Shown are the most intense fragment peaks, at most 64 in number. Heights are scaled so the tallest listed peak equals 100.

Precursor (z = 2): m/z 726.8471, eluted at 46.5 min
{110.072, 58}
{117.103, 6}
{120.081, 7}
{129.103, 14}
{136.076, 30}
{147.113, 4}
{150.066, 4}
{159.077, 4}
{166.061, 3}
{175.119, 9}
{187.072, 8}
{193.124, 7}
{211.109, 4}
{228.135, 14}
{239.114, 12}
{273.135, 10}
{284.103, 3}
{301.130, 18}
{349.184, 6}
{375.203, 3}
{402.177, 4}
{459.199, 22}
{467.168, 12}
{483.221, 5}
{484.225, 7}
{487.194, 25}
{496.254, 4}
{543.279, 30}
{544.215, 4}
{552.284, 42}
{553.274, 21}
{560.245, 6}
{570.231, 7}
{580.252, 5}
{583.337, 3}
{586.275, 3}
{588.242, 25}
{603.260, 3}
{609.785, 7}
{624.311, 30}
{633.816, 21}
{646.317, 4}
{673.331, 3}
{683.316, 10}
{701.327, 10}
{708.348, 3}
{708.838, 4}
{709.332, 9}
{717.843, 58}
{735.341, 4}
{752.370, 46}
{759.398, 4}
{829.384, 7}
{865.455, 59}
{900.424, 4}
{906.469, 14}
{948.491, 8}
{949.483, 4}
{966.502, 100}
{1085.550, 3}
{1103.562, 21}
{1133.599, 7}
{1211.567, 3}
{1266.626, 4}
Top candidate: GQ(deam)YHTLQAGFSSR
Confidence: near certain, 99%
Modifications: deamidation on Q2
Elemental formula: C63H93N19O21
Theoretical neutral mass: 1451.6793 Da
Error: +0.2 ppm
Matched intensity: 82%
Protein's organism: Homo sapiens
Order not fixed by the main ion series: G1-Q2
Peaks accounted for:
{110.072, 58} (imm. H)
{117.103, 6} (?)
{120.081, 7} (imm. F)
{129.103, 14} (?)
{136.076, 30} (imm. Y)
{147.113, 4} (?)
{150.066, 4} (?)
{159.077, 4} (a2+)
{166.061, 3} (?)
{175.119, 9} (y1+)
{187.072, 8} (b2+)
{193.124, 7} (?)
{211.109, 4} (?)
{228.135, 14} (?)
{239.114, 12} (int. HT)
{273.135, 10} (int. YH-CO)
{284.103, 3} (?)
{301.130, 18} (int. YH)
{349.184, 6} (y3+)
{375.203, 3} (?)
{402.177, 4} (int. YHT)
{459.199, 22} (a4+)
{467.168, 12} (?)
{483.221, 5} (?)
{484.225, 7} (?)
{487.194, 25} (b4+)
{496.254, 4} (y4+)
{543.279, 30} (y10-H2O++)
{544.215, 4} (?)
{552.284, 42} (y10++)
{553.274, 21} (y5+)
{560.245, 6} (a5+)
{570.231, 7} (b5-H2O+)
{580.252, 5} (?)
{583.337, 3} (?)
{586.275, 3} (?)
{588.242, 25} (b5+)
{603.260, 3} (?)
{609.785, 7} (?)
{624.311, 30} (y6+)
{633.816, 21} (y11++)
{646.317, 4} (?)
{673.331, 3} (a6+)
{683.316, 10} (b6-H2O+)
{701.327, 10} (b6+)
{708.348, 3} (?)
{708.838, 4} (?)
{709.332, 9} (?)
{717.843, 58} (parent-H2O++)
{735.341, 4} (y7-NH3+)
{752.370, 46} (y7+)
{759.398, 4} (?)
{829.384, 7} (b7+)
{865.455, 59} (y8+)
{900.424, 4} (b8+)
{906.469, 14} (?)
{948.491, 8} (y9-H2O+)
{949.483, 4} (y9-NH3+)
{966.502, 100} (y9+)
{1085.550, 3} (y10-H2O+)
{1103.562, 21} (y10+)
{1133.599, 7} (?)
{1211.567, 3} (?)
{1266.626, 4} (y11+)

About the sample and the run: The sample under study is from Homo sapiens. Sample details: material: saliva; clinical group: healthy; fraction: 1. The protease used was trypsin. Fragment ions were generated by HCD.